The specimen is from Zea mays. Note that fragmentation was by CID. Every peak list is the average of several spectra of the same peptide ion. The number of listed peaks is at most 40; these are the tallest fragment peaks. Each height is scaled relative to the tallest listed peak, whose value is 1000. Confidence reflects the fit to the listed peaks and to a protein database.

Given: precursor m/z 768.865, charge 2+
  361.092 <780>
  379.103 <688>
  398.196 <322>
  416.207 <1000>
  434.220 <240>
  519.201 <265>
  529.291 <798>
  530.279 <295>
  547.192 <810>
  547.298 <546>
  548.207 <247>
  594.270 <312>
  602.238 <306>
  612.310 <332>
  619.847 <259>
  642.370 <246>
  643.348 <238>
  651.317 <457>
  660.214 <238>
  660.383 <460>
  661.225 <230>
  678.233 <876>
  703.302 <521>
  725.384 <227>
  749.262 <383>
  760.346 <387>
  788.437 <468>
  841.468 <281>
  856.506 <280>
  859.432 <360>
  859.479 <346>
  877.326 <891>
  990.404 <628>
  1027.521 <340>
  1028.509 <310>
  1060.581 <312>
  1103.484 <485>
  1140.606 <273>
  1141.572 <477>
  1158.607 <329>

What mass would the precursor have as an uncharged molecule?
The value is 1535.715 Da, the product of (m/z − 1.00728) and 2.

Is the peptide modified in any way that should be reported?
Yes, it has carbamidomethylation on C3.

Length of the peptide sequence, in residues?
Length: 14 residues.

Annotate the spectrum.
ion	m/z
b3-H2O	361.092
b3	379.103
y4-H2O	416.207
y4	434.220
a5	519.201
y5-H2O	529.291
y5-NH3	530.279
b5	547.192
y5	547.298
int. PAMAQL	612.310
y6-H2O	642.370
y6-NH3	643.348
b6-H2O	660.214
y6	660.383
b6	678.233
b7	749.262
precursor-NH3^2	760.346
y7	788.437
y8-H2O	841.468
y8	859.479
b8	877.326
b9	990.404
b10	1103.484
y11-H2O	1140.606
y11-NH3	1141.572
y11	1158.607

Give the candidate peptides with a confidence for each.
MSC[Carbamidomethyl]PAMAQLLSNTL (very strong)

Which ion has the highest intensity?
Assignment for m/z 416.207: y4-H2O, i.e. the last 4 residues (SNTL), charge 1+ after loss of water.

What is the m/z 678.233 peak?
m/z 678.233 represents b6, namely the first 6 residues (MSCPAM), charge 1+.

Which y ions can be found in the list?
y4, y5, y6, y7, y8 and y11.